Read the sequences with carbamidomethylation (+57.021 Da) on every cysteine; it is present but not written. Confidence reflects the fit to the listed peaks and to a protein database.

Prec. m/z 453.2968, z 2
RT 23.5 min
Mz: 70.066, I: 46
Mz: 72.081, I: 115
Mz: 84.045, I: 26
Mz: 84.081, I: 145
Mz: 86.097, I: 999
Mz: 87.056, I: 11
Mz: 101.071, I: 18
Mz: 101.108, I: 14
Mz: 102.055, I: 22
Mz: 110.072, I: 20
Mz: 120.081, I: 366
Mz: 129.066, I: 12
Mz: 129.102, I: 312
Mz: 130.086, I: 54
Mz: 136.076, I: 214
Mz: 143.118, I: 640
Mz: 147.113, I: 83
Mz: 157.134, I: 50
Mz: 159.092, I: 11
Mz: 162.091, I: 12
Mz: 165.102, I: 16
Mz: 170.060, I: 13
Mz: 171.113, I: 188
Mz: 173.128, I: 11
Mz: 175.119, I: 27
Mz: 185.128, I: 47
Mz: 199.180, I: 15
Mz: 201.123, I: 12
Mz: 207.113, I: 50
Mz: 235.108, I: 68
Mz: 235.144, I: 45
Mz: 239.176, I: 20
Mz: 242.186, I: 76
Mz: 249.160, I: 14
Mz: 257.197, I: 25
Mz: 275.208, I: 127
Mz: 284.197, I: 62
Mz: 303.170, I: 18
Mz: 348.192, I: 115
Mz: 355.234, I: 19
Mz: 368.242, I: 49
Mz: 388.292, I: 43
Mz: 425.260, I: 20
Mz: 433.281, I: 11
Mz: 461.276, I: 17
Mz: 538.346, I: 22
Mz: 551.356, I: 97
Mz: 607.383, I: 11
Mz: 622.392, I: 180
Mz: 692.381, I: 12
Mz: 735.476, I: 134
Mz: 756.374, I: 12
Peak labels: 147.113: y1, 275.208: y2, 388.292: y3, 551.356: y4, 622.392: y5, 735.476: y6, 368.242: y6++, 171.113: b2, 284.197: b3, 355.234: b4, 129.102: y1-H2O, 130.086: y1-NH3, 257.197: y2-H2O, 143.118: a2, 157.134: int(LA-CO), 185.128: int(LA), 207.113: int(AY-CO), 235.108: int(AY), 242.186: int(LK), 348.192: int(LAY), 461.276: int(LLAY), 84.081: imm(K-NH3), 86.097: imm(L/I), 101.108: imm(K), 136.076: imm(Y)
Match: GLLAYLKK 0.99
Bond coverage: 6 of 7
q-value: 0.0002
Taxon: Roseburia intestinalis
Measured neutral mass: 904.579 Da

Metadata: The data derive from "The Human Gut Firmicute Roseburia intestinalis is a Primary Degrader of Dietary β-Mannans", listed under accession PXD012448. Species of origin: Roseburia intestinalis L1-82. Recorded for this sample: strain: L1-82; genome: PRJNA30005; medium: YCFA with 0.5% acetylated galactoglucomannan; time: mid-exponential phase. Peptides were produced with trypsin as the protease. Fragmentation by HCD; spectra measured on Q Exactive.